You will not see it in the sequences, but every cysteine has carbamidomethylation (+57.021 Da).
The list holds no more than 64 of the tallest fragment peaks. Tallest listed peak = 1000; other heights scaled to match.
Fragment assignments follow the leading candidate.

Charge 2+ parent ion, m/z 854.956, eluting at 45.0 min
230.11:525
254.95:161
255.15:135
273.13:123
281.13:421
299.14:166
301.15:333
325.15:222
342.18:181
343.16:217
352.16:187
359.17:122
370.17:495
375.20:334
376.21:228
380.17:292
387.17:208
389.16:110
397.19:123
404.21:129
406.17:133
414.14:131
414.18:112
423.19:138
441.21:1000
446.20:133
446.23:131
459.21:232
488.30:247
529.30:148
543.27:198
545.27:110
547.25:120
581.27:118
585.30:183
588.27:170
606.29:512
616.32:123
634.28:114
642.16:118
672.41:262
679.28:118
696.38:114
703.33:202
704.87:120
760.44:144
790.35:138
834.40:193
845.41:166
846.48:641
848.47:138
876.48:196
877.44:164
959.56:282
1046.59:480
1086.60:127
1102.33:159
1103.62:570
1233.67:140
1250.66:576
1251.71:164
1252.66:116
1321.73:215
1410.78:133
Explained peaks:
230.11	b3
301.15	b4
370.17	b5-H2O
375.20	y3
441.21	b6-H2O
459.21	b6
488.30	y4
588.27	b7-H2O
606.29	b7
672.41	y6
696.38	y14-NH3^2
704.87	y14^2
845.41	b10-H2O
846.48	y8
959.56	y9
1046.59	y10
1086.60	y11-NH3
1103.62	y11
1233.67	y12-NH3
1250.66	y12
1321.73	y13
Proposed peptides:
  SAAASAFGSLSSALLMPK [0.90]
Elemental formula: C75H125N19O24S
Theoretical neutral mass: 1707.8866 Da
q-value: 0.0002
Taxon: Caulobacter vibrioides
Neutral mass: 1707.897 Da
Peptide ends: one end was not made by the enzyme
Residues the ladder does not order: S1-A3, A13-L14, M16-K18

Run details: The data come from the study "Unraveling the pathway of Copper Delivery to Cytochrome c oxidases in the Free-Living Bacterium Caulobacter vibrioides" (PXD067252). Biological source: Caulobacter vibrioides NA1000. Experimental condition: strain: NA1000; material: whole cells. Protein digestion was performed with trypsin. The mass spectrometer used for acquisition was timsTOF Pro.